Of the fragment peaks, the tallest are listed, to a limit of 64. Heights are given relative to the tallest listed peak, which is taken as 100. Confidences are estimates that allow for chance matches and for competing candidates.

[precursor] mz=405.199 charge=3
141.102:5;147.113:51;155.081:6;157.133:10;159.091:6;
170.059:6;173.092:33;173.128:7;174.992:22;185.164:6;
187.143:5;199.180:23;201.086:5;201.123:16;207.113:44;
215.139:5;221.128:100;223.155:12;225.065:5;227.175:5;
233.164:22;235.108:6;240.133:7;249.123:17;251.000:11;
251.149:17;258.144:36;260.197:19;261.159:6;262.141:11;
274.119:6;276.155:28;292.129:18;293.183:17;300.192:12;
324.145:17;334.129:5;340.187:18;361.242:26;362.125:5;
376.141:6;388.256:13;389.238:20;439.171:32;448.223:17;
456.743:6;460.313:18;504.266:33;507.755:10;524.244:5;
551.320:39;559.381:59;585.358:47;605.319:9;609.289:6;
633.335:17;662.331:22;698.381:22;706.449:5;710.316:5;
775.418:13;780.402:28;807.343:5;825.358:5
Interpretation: DWHLGTDIEK (99%)
Mods: none
Monoisotopic mass: 1212.5775 Da
Intensity explained: 26%
Cleavages seen: 8 of 9
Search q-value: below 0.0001
Protein's organism: Bdellovibrio bacteriovorus
Observed mass: 1212.575 Da
Interpreted peaks:
141.102:5 ?;147.113:51 y1;155.081:6 ?;157.133:10 ?;159.091:6 imm. W;
170.059:6 ?;173.092:33 ?;173.128:7 ?;174.992:22 ?;185.164:6 ?;
187.143:5 ?;199.180:23 ?;201.086:5 ?;201.123:16 ?;207.113:44 ?;
215.139:5 ?;221.128:100 ?;223.155:12 ?;225.065:5 ?;227.175:5 ?;
233.164:22 ?;235.108:6 ?;240.133:7 ?;249.123:17 ?;251.000:11 ?;
251.149:17 ?;258.144:36 y2-H2O;260.197:19 ?;261.159:6 ?;262.141:11 ?;
274.119:6 a2;276.155:28 y2;292.129:18 ?;293.183:17 ?;300.192:12 ?;
324.145:17 ?;334.129:5 ?;340.187:18 ?;361.242:26 ?;362.125:5 ?;
376.141:6 ?;388.256:13 ?;389.238:20 y3;439.171:32 b3;448.223:17 y8-NH3++;
456.743:6 y8++;460.313:18 ?;504.266:33 y4;507.755:10 ?;524.244:5 ?;
551.320:39 ?;559.381:59 ?;585.358:47 ?;605.319:9 y5;609.289:6 ?;
633.335:17 ?;662.331:22 y6;698.381:22 ?;706.449:5 ?;710.316:5 b6;
775.418:13 y7;780.402:28 ?;807.343:5 b7-H2O;825.358:5 b7
Looks chimeric with: TFVVTLK (2+, m/z 404.25): 249.123 (b2), 260.197 (y2), 361.242 (y3), 460.313 (y4), 559.381 (y5), 706.449 (y6)

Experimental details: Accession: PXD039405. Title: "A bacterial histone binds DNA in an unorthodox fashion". Conditions of this sample: organism: Bdellovibrio bacteriovorus; material: cells; extract: whole cell extract; method: Q Exactive, HCD, 120 min gradient. Peptides were produced with trypsin as the protease. Spectra were acquired by HCD fragmentation.